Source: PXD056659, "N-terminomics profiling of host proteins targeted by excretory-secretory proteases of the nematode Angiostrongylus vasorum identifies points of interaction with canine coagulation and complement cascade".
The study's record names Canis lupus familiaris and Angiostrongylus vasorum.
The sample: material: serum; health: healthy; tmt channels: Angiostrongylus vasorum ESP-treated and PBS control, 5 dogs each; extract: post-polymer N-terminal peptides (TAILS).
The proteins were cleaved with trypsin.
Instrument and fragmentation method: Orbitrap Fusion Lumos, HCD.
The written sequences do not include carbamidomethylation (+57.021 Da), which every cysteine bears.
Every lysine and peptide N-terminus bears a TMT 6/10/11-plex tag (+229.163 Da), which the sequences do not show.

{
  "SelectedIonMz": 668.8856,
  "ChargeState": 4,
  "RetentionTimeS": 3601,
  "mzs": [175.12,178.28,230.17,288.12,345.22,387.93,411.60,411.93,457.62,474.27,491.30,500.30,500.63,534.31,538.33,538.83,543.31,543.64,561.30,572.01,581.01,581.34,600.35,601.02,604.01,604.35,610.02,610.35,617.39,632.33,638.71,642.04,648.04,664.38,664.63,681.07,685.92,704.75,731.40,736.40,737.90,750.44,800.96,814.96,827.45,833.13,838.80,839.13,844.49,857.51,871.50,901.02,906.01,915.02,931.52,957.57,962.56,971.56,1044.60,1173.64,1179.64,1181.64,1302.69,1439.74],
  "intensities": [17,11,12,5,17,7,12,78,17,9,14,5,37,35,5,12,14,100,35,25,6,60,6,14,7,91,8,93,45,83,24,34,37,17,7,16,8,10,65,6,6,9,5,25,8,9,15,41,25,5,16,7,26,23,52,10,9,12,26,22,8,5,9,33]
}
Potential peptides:
#1 SKSKDHEELSLVASEAVR, 0.99
Calculated monoisotopic mass: 2671.5113 Da | Backbone bonds with an ion: 12 of 17 | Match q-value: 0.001 | From protein: Carboxypeptidase B2 (CPB2, A0A8C0SRM1) | Measured neutral mass: 2671.513 Da
Labelled peaks: 175.12 y1; 230.17 whole tag; 288.12 internal ASE; 345.22 y3; 411.93 b5^3; 457.62 b6^3; 474.27 y4; 500.63 b7^3; 543.64 b8^3; 561.30 y5; 581.34 b9^3; 610.35 b10^3; 617.39 b5^2; 632.33 y6; 648.04 b11^3; 664.38 p-H2O^4; 664.63 p-NH3^4; 681.07 b12^3; 685.92 b6^2; 704.75 b13^3; 731.40 y7; 750.44 b7^2; 814.96 b8^2; 844.49 y8; 871.50 b9^2; 906.01 b10-H2O^2; 915.02 b10^2; 931.52 y9; 962.56 b11-H2O^2; 971.56 b11^2; 1044.60 y10; 1173.64 y11; 1302.69 y12; 1439.74 y13